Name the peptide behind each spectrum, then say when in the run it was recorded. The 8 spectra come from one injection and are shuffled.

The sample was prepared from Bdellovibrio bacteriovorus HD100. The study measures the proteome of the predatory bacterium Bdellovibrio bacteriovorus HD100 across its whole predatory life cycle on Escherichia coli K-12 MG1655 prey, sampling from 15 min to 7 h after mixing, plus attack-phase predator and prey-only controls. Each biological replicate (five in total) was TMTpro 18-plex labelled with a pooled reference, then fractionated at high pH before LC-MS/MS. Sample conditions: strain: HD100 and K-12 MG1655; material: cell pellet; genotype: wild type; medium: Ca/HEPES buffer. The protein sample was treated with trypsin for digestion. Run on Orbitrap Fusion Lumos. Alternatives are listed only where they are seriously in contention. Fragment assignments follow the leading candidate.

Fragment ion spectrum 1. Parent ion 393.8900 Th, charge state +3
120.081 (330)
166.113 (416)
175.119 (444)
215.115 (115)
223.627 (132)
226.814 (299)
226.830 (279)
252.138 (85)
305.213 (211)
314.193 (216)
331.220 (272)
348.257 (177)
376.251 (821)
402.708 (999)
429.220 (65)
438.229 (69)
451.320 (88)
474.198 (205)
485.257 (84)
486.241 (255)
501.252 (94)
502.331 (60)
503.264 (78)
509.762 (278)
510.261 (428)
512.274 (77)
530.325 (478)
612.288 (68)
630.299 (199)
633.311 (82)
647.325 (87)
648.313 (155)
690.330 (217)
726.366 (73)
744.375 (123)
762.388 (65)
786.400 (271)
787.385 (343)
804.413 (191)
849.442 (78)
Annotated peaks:
m/z 402.708: y7++
m/z 376.251: b1
m/z 530.325: b3
m/z 175.119: y1
m/z 166.113: y2++
m/z 787.385: y7-NH3
m/z 120.081: imm(F)
m/z 331.220: y2
m/z 786.400: y7-H2O
m/z 486.241: y4-NH3
m/z 690.330: y6-NH3
m/z 314.193: y2-NH3
m/z 305.213: cleaved tag
m/z 474.198: internal-PGFGD
m/z 630.299: internal-PGFGDR
m/z 804.413: y7
m/z 348.257: a1
m/z 223.627: y3++
m/z 215.115: y3-NH3++
m/z 252.138: y4++
m/z 485.257: y4-H2O
m/z 633.311: y5-NH3
m/z 849.442: b6
m/z 503.264: y4
m/z 429.220: y3-NH3
m/z 502.331: a3
Rank 1: [+304.2071]-APGFGDRR - almost certain
tR = 36.6 min

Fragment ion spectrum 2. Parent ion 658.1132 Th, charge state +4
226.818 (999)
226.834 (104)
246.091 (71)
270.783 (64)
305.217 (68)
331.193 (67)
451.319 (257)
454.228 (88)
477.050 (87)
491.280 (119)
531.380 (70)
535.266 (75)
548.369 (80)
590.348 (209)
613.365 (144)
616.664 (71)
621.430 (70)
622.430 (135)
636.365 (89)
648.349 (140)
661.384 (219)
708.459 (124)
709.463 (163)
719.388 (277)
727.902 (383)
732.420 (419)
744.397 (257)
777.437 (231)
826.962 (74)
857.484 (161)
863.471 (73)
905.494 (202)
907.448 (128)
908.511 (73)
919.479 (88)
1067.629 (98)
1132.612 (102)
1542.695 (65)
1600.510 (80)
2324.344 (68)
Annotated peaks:
m/z 732.420: b5
m/z 727.902: y10++
m/z 719.388: y10-NH3++
m/z 451.319: y1
m/z 777.437: y11++
m/z 661.384: b4
m/z 590.348: b3
m/z 613.365: y8++
m/z 491.280: b2
m/z 826.962: y12++
m/z 863.471: b6
m/z 305.217: cleaved tag
Rank 1: [+304.2071]-ADVAAMNVVNDAEYAALRK[+304.2071] - almost certain
Looks chimeric with: [+304.2071]-DDIAMGPLINAAALER/3 at m/z 658.69, with b2 535.266, b3 648.349, y7 744.397, y8 857.484, b6 907.448, y10 1067.629
tR = 83.6 min

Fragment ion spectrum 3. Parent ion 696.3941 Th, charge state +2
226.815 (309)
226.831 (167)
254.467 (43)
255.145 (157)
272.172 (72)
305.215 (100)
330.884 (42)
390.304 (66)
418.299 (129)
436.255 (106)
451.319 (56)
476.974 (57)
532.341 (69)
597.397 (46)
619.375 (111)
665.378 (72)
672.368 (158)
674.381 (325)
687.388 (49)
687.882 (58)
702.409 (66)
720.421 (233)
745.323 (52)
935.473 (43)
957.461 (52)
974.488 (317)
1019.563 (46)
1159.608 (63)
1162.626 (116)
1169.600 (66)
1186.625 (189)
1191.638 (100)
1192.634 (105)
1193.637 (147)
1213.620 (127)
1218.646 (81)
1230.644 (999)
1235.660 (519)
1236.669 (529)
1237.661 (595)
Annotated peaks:
m/z 974.488: y9
m/z 720.421: b4
m/z 672.368: y6
m/z 255.145: y2-NH3
m/z 418.299: b1
m/z 619.375: b3
m/z 305.215: cleaved tag
m/z 272.172: y2
m/z 532.341: b2
m/z 390.304: a1
m/z 702.409: b4-H2O
m/z 687.882: precursor-NH3++
m/z 957.461: y9-NH3
m/z 687.388: precursor-H2O++
m/z 1019.563: b7
Rank 1: [+304.2071]-INSTPTTTPR - almost certain
tR = 39.3 min

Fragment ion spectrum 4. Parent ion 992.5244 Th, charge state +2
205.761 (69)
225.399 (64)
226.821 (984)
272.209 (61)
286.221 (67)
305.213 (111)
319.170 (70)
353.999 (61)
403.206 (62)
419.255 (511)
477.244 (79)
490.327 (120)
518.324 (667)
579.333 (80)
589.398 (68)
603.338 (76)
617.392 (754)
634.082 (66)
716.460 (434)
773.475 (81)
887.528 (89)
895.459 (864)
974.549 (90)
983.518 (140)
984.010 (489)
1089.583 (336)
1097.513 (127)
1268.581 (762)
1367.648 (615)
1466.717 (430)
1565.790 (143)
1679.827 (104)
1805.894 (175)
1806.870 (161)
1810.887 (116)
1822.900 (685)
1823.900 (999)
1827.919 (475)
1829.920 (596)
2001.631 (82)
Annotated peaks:
m/z 895.459: y9
m/z 1268.581: y13
m/z 617.392: b3
m/z 518.324: b2
m/z 1367.648: y14
m/z 419.255: b1
m/z 984.010: precursor-NH3++
m/z 716.460: b4
m/z 1466.717: y15
m/z 1089.583: b8
m/z 1565.790: y16
m/z 983.518: precursor-H2O++
m/z 1097.513: y11
m/z 490.327: a2
m/z 305.213: cleaved tag
m/z 974.549: b7
m/z 887.528: b6
m/z 773.475: b5
m/z 477.244: y5
m/z 319.170: y3
m/z 589.398: a3
Rank 1: [+304.2071]-NVVVGNSDYAALSAGSR - almost certain
tR = 58.9 min

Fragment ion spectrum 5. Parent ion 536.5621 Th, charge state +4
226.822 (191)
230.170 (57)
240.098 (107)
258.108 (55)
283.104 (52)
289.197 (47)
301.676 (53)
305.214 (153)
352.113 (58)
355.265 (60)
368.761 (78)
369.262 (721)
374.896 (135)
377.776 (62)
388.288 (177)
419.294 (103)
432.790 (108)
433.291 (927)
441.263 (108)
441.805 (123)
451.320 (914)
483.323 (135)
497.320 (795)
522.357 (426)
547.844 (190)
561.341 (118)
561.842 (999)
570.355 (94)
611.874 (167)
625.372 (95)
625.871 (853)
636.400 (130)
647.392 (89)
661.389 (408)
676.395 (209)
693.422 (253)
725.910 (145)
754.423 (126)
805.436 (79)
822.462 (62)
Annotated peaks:
m/z 561.842: b4++
m/z 433.291: b2++
m/z 451.320: y1
m/z 625.871: b5++
m/z 497.320: b3++
m/z 369.262: b1++
m/z 522.357: y2
m/z 661.389: b6++
m/z 693.422: y4
m/z 676.395: y4-NH3
m/z 305.214: cleaved tag
m/z 725.910: b7++
m/z 636.400: y3
m/z 754.423: b8++
m/z 240.098: internal-QE-H2O
m/z 805.436: y5-NH3
m/z 822.462: y5
m/z 258.108: internal-QE
Rank 1: [+304.2071]-K[+304.2071]QQEQAEGNAK[+304.2071] - almost certain
tR = 33.8 min

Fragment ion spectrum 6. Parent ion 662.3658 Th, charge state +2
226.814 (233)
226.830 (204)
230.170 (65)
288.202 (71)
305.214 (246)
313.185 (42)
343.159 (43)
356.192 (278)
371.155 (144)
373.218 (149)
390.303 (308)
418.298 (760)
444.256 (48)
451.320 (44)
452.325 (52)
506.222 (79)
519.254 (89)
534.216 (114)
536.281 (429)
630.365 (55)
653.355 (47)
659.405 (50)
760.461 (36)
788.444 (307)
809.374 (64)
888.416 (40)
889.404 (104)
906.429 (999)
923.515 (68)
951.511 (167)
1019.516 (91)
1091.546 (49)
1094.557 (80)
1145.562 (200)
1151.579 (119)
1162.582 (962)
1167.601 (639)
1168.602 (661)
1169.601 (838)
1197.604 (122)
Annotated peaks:
m/z 906.429: y8
m/z 418.298: b1
m/z 536.281: y4
m/z 390.303: a1
m/z 788.444: b5
m/z 356.192: y3-NH3
m/z 305.214: cleaved tag
m/z 951.511: b6
m/z 373.218: y3
m/z 371.155: internal-PSGE
m/z 534.216: internal-PSGEY
m/z 889.404: y8-NH3
m/z 519.254: y4-NH3
m/z 923.515: a6
m/z 809.374: y7
m/z 659.405: b4
m/z 653.355: precursor-H2O++
m/z 888.416: y8-H2O
Rank 1: [+304.2071]-LPSGEYPTR - almost certain
tR = 49.5 min

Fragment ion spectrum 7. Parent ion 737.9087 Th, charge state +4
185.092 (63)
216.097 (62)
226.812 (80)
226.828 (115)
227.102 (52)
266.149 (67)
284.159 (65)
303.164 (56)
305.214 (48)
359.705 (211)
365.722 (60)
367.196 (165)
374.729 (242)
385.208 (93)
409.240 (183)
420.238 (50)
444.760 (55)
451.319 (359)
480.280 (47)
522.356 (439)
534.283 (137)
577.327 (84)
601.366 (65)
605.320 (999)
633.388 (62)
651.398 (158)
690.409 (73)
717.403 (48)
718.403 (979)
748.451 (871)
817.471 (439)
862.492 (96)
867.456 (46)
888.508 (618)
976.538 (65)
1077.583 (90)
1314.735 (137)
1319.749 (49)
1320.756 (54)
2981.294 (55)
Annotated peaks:
m/z 605.320: b3
m/z 718.403: b4
m/z 748.451: y4
m/z 888.508: b6
m/z 522.356: y2
m/z 817.471: b5
m/z 451.319: y1
m/z 374.729: y4++
m/z 651.398: y3
m/z 534.283: b2
m/z 862.492: y5
m/z 385.208: internal-PSVT
m/z 1077.583: y7
m/z 577.327: a3
m/z 690.409: a4
m/z 266.149: internal-PSV-H2O
m/z 284.159: internal-PSV
m/z 976.538: y6
m/z 185.092: internal-PS
m/z 633.388: y3-H2O
m/z 216.097: internal-NT
m/z 365.722: y4-H2O++
m/z 227.102: internal-PE
m/z 420.238: b1
m/z 305.214: cleaved tag
Rank 1: [+304.2071]-DNAIVAPSVTLNTATVTNNPEAK[+304.2071] - almost certain
tR = 71.0 min

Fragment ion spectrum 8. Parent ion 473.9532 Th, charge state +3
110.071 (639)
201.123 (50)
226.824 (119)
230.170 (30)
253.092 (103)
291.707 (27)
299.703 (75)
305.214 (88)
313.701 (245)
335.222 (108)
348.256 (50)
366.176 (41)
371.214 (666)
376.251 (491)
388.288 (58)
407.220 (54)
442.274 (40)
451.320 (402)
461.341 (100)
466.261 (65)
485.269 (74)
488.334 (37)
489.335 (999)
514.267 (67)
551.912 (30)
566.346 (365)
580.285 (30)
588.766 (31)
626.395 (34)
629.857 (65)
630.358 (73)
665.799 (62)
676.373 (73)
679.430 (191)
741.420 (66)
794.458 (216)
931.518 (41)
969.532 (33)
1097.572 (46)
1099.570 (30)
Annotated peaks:
m/z 489.335: b2
m/z 371.214: b4++
m/z 110.071: imm(H)
m/z 376.251: b1
m/z 451.320: y1
m/z 566.346: y2
m/z 313.701: b3++
m/z 794.458: y4
m/z 679.430: y3
m/z 253.092: internal-HD
m/z 461.341: a2
m/z 305.214: cleaved tag
m/z 485.269: b6++
m/z 741.420: b4
m/z 466.261: y5++
m/z 348.256: a1
m/z 366.176: internal-LHD
m/z 931.518: y5
m/z 626.395: b3
m/z 969.532: b6
Rank 1: [+304.2071]-ALHDLDK[+304.2071] - almost certain
tR = 50.2 min